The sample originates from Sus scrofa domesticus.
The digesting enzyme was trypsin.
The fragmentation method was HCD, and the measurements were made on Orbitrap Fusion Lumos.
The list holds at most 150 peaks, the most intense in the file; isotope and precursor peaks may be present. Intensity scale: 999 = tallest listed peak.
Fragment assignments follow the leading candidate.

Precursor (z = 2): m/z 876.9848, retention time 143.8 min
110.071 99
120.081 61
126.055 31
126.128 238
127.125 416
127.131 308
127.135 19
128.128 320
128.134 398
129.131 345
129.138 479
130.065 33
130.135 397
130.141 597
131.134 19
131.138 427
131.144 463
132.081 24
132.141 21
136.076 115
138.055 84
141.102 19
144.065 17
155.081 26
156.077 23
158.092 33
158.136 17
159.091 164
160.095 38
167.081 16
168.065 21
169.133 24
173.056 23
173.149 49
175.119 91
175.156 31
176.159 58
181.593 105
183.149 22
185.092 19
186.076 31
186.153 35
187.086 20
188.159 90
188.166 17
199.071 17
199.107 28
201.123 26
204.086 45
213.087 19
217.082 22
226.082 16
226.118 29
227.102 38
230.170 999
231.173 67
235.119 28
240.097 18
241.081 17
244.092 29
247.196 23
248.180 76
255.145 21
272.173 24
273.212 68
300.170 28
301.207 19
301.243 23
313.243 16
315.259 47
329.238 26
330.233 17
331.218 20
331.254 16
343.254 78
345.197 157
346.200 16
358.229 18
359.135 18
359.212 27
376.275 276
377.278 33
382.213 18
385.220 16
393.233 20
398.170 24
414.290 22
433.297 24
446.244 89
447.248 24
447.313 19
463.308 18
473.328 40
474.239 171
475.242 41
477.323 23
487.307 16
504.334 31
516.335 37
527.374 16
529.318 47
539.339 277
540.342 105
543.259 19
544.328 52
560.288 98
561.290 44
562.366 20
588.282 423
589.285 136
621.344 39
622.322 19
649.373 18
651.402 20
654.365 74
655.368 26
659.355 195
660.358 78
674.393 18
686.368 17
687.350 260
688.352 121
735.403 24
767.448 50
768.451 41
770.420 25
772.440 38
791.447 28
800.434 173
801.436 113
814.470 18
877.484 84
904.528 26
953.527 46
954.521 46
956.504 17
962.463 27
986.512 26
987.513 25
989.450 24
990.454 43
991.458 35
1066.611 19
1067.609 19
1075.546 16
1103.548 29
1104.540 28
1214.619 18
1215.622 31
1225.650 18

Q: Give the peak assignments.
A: 230.17 -> intact tag | 130.14 -> tag reporter | 129.14 -> tag reporter | 131.14 -> tag reporter | 131.14 -> tag reporter | 588.28 -> b3 | 127.13 -> tag reporter | 128.13 -> tag reporter | 130.14 -> tag reporter | 129.13 -> tag reporter | 128.13 -> tag reporter | 127.13 -> tag reporter | 539.34 -> y2 | 376.28 -> y1 | 687.35 -> b4 | 126.13 -> tag reporter | 659.36 -> a4 | 800.43 -> b5 | 474.24 -> b2 | 159.09 -> imm(W) | 345.20 -> b1 | 589.29 -> b3 M+1 | 688.35 -> b4 M+1 | 136.08 -> imm(Y) | 801.44 -> b5 M+1 | 540.34 -> y2 M+1 | 560.29 -> a3 | 446.24 -> a2 | 660.36 -> a4 M+1 | 654.37 -> y3 | 231.17 -> intact tag M+1 | 767.45 -> y4 | 953.53 -> y5 | 561.29 -> a3 M+1 | 768.45 -> y4 M+1 | 475.24 -> b2 M+1 | 772.44 -> a5 | 160.10 -> imm(W) M+1 | 377.28 -> y1 M+1 | 986.51 -> b6 | 655.37 -> y3 M+1 | 987.51 -> b6 M+1 | 447.25 -> a2 M+1 | 132.14 -> tag reporter M+1 | 131.13 -> tag reporter | 1066.61 -> y6 | 1067.61 -> y6 M+1 | 127.14 -> tag reporter | 1214.62 -> b8 | 346.20 -> b1 M+1

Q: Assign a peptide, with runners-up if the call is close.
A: (tmt)-DENVLWLDYK(tmt) - 99%

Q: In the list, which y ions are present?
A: y1, y2, y3, y4, y5 and y6.

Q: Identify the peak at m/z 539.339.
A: For m/z 539.339, the assignment is y2: the last 2 residues (YK), charge 1+.